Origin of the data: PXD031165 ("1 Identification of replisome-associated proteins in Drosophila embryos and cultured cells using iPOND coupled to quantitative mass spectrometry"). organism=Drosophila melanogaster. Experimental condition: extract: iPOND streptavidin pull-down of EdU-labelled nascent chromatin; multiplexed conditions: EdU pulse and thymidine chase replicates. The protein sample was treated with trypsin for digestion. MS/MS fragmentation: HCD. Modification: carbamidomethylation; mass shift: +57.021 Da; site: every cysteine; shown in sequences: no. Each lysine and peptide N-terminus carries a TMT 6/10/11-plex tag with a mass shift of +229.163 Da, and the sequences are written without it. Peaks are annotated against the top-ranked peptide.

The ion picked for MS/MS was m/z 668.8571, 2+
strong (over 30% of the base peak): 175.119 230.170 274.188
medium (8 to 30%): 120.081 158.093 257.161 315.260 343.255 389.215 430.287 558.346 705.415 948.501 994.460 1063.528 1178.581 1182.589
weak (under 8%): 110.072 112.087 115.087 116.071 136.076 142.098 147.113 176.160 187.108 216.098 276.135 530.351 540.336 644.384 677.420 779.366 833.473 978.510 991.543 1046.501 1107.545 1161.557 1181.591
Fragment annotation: 112.087 immonium R-NH3 | 120.081 immonium F | 158.093 y1-NH3 | 175.119 y1 | 216.098 internal SQ | 230.170 whole tag | 257.161 y2-NH3 | 274.188 y2 | 276.135 internal QF | 315.260 a1 | 343.255 b1 | 389.215 y3 | 430.287 b2 | 530.351 a3 | 540.336 b3-H2O | 558.346 b3 | 677.420 a4 | 705.415 b4 | 779.366 y6 | 833.473 b5 | 948.501 b6 | 994.460 y8 | 1046.501 b7-NH3 | 1063.528 b7
Candidates, best first: {"LSQFQDDVR": 0.99}
Precursor mass error: +0.8 ppm
Matched intensity: 82%
Protein: Methionine--tRNA ligase, mitochondrial (MetRS-m, Q9VFL5)
Position in protein: 186-194
Organism: Drosophila melanogaster
Precursor neutral mass: 1335.700 Da
Stretches of unproven order: none